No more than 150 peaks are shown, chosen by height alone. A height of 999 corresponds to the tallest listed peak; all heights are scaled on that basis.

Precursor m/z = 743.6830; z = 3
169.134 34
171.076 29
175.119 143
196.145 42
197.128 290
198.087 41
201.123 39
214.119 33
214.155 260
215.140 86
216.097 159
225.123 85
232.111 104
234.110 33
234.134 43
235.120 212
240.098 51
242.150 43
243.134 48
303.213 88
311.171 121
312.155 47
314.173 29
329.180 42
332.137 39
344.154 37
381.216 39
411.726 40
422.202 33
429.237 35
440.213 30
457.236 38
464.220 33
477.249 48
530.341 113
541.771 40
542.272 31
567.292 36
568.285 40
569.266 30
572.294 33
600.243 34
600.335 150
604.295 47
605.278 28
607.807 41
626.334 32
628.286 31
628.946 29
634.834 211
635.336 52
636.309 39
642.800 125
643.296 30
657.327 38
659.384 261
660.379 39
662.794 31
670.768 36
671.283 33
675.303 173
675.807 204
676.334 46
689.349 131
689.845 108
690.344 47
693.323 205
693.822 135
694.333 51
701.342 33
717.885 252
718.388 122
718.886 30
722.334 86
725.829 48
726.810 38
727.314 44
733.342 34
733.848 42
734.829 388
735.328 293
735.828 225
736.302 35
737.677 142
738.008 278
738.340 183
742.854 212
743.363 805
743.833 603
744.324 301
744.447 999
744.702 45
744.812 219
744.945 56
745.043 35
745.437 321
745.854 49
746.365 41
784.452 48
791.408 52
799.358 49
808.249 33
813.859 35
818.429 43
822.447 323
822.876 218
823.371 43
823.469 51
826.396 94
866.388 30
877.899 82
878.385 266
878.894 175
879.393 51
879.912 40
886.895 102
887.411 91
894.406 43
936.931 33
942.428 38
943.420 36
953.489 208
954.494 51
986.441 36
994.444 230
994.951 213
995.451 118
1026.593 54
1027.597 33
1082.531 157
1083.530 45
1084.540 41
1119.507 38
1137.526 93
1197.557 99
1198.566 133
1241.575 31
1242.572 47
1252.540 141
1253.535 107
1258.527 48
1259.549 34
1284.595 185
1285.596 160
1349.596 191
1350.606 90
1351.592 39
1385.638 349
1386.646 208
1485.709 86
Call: QLSQQC[+57.0215]VTSDEMYEQVRK 0.99
Elemental formula: C91H149N27O34S2
Calculated monoisotopic mass: 2228.0202 Da
Share of listed intensity explained: 39%
Protein match: Proline-serine-threonine phosphatase-interacting protein 2 (PSTPIP2, Q9H939)
Order taken from the database: Q1-L2, C6-V7, Q15-V16, R17-K18
Interpreted peaks: 303.213 y2, 530.341 y4, 659.384 y5, 822.447 y6, 411.726 y6++, 953.489 y7, 477.249 y7++, 1082.531 y8, 541.771 y8++, 1197.557 y9, 1284.595 y10, 642.800 y10++, 1385.638 y11, 693.323 y11++, 822.876 y13++, 886.895 y14++, 994.444 y16++, 242.150 b2, 329.180 b3, 457.236 b4, 733.848 y12-H2O++, 813.859 y13-H2O++, 877.899 y14-H2O++, 878.385 y14-NH3++, 942.428 y15-NH3++, 225.123 b2-NH3, 311.171 b3-H2O, 312.155 b3-NH3, 440.213 b4-NH3, 567.292 b5-H2O, 727.314 b6-H2O, 826.396 b7-H2O, 1258.527 b11-H2O, 214.155 a2, 737.677 p-H2O+++, 738.008 p-NH3+++, 198.087 int(SQ-H2O), 201.123 int(LS), 216.097 int(SQ), 344.154 int(SQQ), 542.272 y8++ isotope, 643.296 y10++ isotope, 693.822 y11++ isotope, 738.340 p-NH3+++ isotope, 823.371 y13++ isotope, 878.894 y14-NH3++ isotope, 879.393 y14-NH3++ 2nd isotope, 954.494 y7 isotope, 994.951 y16++ isotope, 995.451 y16++ 2nd isotope, 1083.530 y8 isotope, 1084.540 y8 2nd isotope, 1198.566 y9 isotope, 1285.596 y10 isotope, 1386.646 y11 isotope

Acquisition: Sample: Homo sapiens. Experimental condition: material: peripheral blood mononuclear cell nuclear extract; treatment: none (nuclear proteome); extract: nuclear extract, FASP digest; method: label-free, UPS2 spike-in. Dissociation method: HCD.